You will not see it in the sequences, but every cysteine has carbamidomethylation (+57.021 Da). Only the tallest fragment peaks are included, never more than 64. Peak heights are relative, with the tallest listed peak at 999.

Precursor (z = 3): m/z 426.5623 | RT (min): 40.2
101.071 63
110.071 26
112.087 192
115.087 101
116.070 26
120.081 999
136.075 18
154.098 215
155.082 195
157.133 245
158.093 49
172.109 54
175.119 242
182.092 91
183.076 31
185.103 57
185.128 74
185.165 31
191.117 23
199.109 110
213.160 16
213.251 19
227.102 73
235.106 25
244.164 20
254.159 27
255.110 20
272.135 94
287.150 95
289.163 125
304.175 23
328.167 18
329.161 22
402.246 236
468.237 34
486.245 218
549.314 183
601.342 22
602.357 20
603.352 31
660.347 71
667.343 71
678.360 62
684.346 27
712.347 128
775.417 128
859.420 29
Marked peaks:
m/z 101.071: a1
m/z 112.087: imm(R-NH3)
m/z 120.081: imm(F)
m/z 158.093: y1-NH3
m/z 172.109: a2
m/z 175.119: y1
m/z 182.092: b2-H2O
m/z 183.076: b2-NH3
m/z 199.109: internal PE-CO
m/z 227.102: internal PE
m/z 254.159: internal RP
m/z 272.135: y2-NH3
m/z 289.163: y2
m/z 304.175: internal FR
m/z 329.161: b3-H2O
m/z 402.246: y3
m/z 486.245: b4-NH3
m/z 549.314: y4
m/z 660.347: y5-H2O
m/z 678.360: y5
m/z 712.347: b6-NH3
m/z 775.417: y6
m/z 859.420: b7-NH3
Call: QAFRPEFLNR [0.99]
Monoisotopic mass: 1276.6677 Da
Matched intensity: 69%
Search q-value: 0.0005
Neutral mass: 1276.665 Da
Order taken from the database: Q1-R4

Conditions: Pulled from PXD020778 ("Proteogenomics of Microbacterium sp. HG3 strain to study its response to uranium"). The material is from Microbacterium sp. Sample details: strain: HG3. Proteins were cut into peptides with trypsin. Data acquired on Q Exactive HF.